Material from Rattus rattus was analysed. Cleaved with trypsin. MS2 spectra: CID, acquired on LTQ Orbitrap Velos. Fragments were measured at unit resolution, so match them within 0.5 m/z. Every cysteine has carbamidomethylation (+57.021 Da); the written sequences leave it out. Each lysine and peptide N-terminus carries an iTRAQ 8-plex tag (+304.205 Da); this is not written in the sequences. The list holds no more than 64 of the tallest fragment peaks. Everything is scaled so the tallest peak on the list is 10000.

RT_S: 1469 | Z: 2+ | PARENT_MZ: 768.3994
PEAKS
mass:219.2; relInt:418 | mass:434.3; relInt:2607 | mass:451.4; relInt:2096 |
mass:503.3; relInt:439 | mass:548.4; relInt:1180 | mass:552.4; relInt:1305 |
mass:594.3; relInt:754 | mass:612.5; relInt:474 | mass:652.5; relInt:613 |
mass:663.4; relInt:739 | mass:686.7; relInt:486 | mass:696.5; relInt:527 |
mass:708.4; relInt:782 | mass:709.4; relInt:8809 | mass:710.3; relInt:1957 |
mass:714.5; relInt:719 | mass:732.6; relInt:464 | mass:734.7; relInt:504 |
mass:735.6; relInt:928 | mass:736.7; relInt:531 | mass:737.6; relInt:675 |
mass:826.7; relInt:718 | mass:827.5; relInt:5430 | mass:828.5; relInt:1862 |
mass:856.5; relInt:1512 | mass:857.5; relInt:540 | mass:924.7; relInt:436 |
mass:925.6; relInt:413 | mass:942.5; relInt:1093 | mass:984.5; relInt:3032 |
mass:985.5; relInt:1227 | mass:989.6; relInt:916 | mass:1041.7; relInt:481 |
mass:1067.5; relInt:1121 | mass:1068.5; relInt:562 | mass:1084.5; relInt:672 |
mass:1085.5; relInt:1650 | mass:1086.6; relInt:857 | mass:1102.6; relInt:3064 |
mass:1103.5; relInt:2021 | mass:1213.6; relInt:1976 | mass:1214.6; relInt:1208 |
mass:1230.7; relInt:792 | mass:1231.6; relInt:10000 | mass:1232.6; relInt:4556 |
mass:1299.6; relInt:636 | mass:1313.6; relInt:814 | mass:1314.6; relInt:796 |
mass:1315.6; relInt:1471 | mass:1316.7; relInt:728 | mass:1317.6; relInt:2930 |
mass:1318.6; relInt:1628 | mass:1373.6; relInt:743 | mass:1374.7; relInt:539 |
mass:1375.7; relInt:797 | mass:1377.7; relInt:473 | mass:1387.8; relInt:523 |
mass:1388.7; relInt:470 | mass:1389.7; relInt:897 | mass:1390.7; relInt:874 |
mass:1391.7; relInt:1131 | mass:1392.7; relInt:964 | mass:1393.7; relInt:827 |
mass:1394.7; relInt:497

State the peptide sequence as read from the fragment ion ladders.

Converting the precursor at m/z 768.3994 (2+) to neutral mass gives 1534.784 Da.

y series (read from the C-terminus; start 19.018, water plus a proton):
y1 451.4: +432.4 = K(+304.21)
y2 552.4: +101.0 = T
y4 827.5: +275.1 = a gap (could be C(+57.02) + D, or F + Q, or M(+15.99) + Q, in either order)
y5 942.5: +115.0 = D
y6 1102.6: +160.1 = C(+57.02)
Remainder from the last y ion to MH+: 433.2 = E with the terminal +304.21

b series read N-terminus first; origin at a proton (1.007):
b1 434.3: +433.3 = E with the terminal +304.21
b2 594.3: +160.0 = C(+57.02)
b3 709.4: +115.1 = D
b4 856.5: +147.1 = F
b5 984.5: +128.0 = Q
b6 1085.5: +101.0 = T
Remaining mass between the last b ion and MH+ - H2O: 432.3 = K(+304.21)

The matched peptide is ECDFQTK, calculated mass 1534.791 Da.

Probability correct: 0.99
Peak identities: 434.3: b1; 451.4: y1; 552.4: y2; 594.3: b2; 663.4: y3-NH3; 709.4: b3; 710.3: b3 M+1; 827.5: y4; 828.5: y4 M+1; 856.5: b4; 857.5: b4 M+1; 924.7: y5-H2O; 942.5: y5; 984.5: b5; 985.5: b5 M+1; 1067.5: b6-H2O; 1084.5: y6-H2O; 1085.5: b6; 1086.6: b6 M+1; 1102.6: y6; 1103.5: y6 M+1